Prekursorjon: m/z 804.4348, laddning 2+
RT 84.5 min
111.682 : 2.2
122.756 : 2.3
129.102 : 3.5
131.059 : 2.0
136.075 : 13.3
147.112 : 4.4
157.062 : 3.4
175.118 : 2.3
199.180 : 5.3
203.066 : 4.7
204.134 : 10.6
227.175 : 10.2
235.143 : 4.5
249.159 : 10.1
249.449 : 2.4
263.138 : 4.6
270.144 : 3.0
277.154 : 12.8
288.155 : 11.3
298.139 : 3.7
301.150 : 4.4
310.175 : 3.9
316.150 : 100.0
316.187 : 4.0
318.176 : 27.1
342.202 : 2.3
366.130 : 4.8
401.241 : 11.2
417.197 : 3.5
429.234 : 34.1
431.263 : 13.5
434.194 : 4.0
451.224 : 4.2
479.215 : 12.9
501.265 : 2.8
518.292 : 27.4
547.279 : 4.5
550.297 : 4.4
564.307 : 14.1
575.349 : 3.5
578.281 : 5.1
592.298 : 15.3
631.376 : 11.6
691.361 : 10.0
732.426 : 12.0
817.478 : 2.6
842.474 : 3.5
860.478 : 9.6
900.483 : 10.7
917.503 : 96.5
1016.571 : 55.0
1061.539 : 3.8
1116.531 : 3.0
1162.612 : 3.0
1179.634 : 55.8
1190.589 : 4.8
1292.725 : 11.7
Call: SDIIYVGQTLSINGK
Chance of being right: 0.99
Also possible: -
Modifications: none
Chemical formula: C71H118N18O24
Precursor error: -1.0 ppm
Bonds covered: 13 of 14
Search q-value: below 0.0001
From protein: Probable peptidoglycan endopeptidase LytE (lytE, P54421)
Residues: 58-72
Protein's organism: Bacillus subtilis
Peak assignments: 316.150 -> b3+; 917.503 -> y9+; 1179.634 -> y11+; 1016.571 -> y10+; 429.234 -> b4+; 518.292 -> y5+; 318.176 -> y3+; 592.298 -> b5+; 431.263 -> y4+; 136.075 -> imm Y; 277.154 -> int(IY); 732.426 -> y7+; 1292.725 -> y12+; 631.376 -> y6+; 288.155 -> a3+; 401.241 -> a4+; 900.483 -> y9-NH3+; 204.134 -> y2+; 227.175 -> int(II); 249.159 -> int(IY-CO); 691.361 -> b6+; 860.478 -> y8+; 199.180 -> int(II-CO); 203.066 -> b2+; 263.138 -> int(YV); 235.143 -> int(YV-CO); 301.150 -> y3-NH3+; 147.112 -> y1+; 298.139 -> b3-H2O+; 842.474 -> y8-H2O+; 129.102 -> y1-H2O+; 1162.612 -> y11-NH3+; 501.265 -> y5-NH3+; 342.202 -> int(DII)

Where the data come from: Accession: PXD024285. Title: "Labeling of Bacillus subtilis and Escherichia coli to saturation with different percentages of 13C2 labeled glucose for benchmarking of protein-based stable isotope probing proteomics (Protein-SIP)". Organisms in this study: Escherichia coli and Bacillus subtilis subsp. subtilis 6051-HGW. The sample: strain: ATCC 6051; material: cells; medium: Bacillus minimal medium with glucose; treatment: glucose-2-13C labeling; dose: 0% 13C2 glucose (natural abundance). Proteins were proteolysed with trypsin. Recorded with HCD fragmentation (instrument: Q Exactive Plus).